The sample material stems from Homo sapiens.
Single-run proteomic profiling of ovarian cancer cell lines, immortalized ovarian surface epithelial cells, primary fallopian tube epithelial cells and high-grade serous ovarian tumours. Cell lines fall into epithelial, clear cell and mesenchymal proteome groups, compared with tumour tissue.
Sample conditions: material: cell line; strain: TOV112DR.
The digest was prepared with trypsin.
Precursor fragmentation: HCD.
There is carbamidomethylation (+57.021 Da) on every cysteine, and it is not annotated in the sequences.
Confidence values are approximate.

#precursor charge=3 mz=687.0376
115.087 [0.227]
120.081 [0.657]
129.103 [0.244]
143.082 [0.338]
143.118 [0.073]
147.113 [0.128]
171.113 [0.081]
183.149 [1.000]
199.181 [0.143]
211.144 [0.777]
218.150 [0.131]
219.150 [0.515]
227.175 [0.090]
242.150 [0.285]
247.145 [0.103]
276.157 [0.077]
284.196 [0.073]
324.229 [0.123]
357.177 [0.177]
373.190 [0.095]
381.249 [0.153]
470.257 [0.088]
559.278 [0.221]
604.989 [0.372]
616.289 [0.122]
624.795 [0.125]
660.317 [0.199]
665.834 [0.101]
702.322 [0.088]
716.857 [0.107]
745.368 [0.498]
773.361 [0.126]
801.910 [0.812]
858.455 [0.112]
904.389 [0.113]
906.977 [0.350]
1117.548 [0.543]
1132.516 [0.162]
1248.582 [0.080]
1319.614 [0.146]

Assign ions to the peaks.
- 147.113: y(1)
- 218.150: y(2)
- 1117.548: y(10)
- 559.278: y(10)++
- 1248.582: y(11)
- 624.795: y(11)++
- 1319.614: y(12)
- 660.317: y(12)++
- 716.857: y(13)++
- 745.368: y(14)++
- 801.910: y(15)++
- 858.455: y(16)++
- 906.977: y(17)++
- 604.989: y(17)+++
- 247.145: b(2)
- 129.103: y(1)-H2O
- 616.289: y(11)-NH3++
- 219.150: a(2)
- 143.118: IG-CO internal
- 171.113: IG internal
- 183.149: PI-CO internal
- 199.181: II-CO internal
- 211.144: PI internal
- 227.175: II internal
- 242.150: GIA internal
- 284.196: IIG internal
- 324.229: PII internal
- 373.190: GIAM internal
- 381.249: PIIG internal
- 120.081: immonium F

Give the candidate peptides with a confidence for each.
FVPIIGIAMPLSSRDDEAK
Assignment confidence: 0.99